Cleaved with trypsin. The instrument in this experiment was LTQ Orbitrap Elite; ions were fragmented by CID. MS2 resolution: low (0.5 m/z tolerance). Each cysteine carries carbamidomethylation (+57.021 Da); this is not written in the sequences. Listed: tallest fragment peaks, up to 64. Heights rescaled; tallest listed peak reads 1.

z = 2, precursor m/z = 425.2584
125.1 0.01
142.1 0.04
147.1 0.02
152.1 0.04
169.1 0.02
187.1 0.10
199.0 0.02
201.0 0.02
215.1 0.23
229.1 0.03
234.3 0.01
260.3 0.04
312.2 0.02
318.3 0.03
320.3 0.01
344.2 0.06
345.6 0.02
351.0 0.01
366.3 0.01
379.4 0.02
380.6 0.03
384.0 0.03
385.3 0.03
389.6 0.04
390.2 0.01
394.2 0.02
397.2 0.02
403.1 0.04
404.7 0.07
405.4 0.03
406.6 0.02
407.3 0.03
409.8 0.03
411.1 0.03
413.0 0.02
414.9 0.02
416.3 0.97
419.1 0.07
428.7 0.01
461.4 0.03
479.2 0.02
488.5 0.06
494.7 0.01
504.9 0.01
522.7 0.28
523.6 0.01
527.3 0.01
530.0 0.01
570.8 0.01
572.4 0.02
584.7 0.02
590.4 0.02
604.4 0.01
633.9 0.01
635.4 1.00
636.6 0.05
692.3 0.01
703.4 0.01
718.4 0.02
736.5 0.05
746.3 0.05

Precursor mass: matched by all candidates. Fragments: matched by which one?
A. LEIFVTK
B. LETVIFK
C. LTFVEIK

Answer: C
Matched ions (b and y): 4 for A, 5 for B and 11 for C.

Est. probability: 99%
Fragment annotation:
ion	m/z
y1	147.1
a2	187.1
b2	215.1
y2	260.3
y5++	318.3
b3-H2O	344.2
precursor-H2O++	416.3
b4	461.4
y4	488.5
b5-H2O	572.4
y5	635.4
y5 isotope	636.6
y6	736.5